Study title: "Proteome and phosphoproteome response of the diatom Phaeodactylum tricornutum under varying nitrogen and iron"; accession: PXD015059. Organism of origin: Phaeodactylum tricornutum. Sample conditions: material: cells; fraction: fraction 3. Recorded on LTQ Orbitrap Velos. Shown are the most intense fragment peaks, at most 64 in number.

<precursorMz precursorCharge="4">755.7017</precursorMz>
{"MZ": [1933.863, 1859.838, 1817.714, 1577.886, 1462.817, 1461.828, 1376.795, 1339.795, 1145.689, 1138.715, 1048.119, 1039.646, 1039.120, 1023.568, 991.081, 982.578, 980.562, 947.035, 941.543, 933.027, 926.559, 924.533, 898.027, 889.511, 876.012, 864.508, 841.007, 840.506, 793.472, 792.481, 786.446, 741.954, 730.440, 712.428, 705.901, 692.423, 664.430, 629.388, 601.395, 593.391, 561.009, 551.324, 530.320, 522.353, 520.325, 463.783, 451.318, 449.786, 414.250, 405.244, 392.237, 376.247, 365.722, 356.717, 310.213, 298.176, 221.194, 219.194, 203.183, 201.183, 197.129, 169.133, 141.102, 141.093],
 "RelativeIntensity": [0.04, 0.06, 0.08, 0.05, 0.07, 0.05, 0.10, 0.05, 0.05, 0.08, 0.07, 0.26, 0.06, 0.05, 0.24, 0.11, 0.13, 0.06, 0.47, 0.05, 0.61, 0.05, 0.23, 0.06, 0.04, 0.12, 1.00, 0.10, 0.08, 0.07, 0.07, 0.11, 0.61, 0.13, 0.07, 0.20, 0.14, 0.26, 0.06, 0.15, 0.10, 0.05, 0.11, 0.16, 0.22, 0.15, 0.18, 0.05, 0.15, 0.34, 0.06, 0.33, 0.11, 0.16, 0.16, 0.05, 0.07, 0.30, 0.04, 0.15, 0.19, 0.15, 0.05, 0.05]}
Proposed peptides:
1) (+304.21)-APGVTPVIVSNPTVSK(+304.21)AEAAAK(+304.21): 99%
Precursor error: -2.3 ppm
Bonds covered: 18 of 21
Neutral mass: 3018.778 Da
Stretches of unproven order: P2-G3, P6-V7, S15-K16
Interpreted peaks: 169.133 internal PV-CO, 197.129 internal PV, 298.176 internal VTP, 310.213 internal PVI, 376.247 b1+, 451.318 y1+, 522.353 y2+, 530.320 b3+, 551.324 internal PGVTPV, 561.009 y11+++, 593.391 y3+, 601.395 a4+, 629.388 b4+, 664.430 y4+, 692.423 y8++, 712.428 b5-H2O+, 730.440 b5+, 741.954 y9++, 792.481 y10++, 793.472 y5+, 841.007 y11++, 864.508 y6+, 889.511 y12-NH3++, 898.027 y12++, 926.559 b7+, 933.027 y13-NH3++, 941.543 y13++, 991.081 y14++, 1039.120 y15-NH3++, 1039.646 b8+, 1138.715 b9+, 1145.689 y17++, 1339.795 b11+